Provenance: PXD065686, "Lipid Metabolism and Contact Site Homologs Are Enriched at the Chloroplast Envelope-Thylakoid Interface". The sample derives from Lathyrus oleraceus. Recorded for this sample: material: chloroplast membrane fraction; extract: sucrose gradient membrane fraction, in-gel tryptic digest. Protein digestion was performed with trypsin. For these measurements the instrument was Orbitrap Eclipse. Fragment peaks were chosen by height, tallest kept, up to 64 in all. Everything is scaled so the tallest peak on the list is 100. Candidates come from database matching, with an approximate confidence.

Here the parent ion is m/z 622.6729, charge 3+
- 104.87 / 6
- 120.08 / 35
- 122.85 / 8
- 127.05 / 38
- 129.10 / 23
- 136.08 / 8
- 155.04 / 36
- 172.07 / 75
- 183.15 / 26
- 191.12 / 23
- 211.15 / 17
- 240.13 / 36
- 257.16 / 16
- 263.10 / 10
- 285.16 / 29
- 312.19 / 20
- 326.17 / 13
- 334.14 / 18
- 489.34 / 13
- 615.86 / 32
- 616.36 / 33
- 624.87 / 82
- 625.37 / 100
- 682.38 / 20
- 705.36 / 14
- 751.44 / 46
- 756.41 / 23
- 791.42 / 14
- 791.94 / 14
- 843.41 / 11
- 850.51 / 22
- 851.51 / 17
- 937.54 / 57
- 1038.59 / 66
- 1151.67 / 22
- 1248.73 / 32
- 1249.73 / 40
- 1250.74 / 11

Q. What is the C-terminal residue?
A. That is lysine (K).

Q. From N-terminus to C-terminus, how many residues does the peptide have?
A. It has 17 residues.

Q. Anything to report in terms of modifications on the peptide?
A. None to report.

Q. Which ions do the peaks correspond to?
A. y4 489.34, y6 751.44, y7 850.51, y8 937.54, y9 1038.59, y10 1151.67, y11 1248.73, y11^2 624.87, y12^2 682.38, y14^2 791.42, b2 172.07, b3 285.16, y1-H2O 129.10, y11-H2O^2 615.86, y11-NH3^2 616.36, b2-NH3 155.04, a3 257.16, int. PL-CO 183.15, int. PL 211.15, int. FD 263.10, int. PLT 312.19, int. DPL 326.17, int. AFD 334.14, F immonium 120.08, y11^2 isotope 625.37, y11 isotope 1249.73

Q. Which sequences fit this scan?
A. GNIAFDPLTSVFDTLKK
ID confidence: 99%

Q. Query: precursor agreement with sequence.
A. The expected m/z is 622.6718, making the error +1.8 ppm.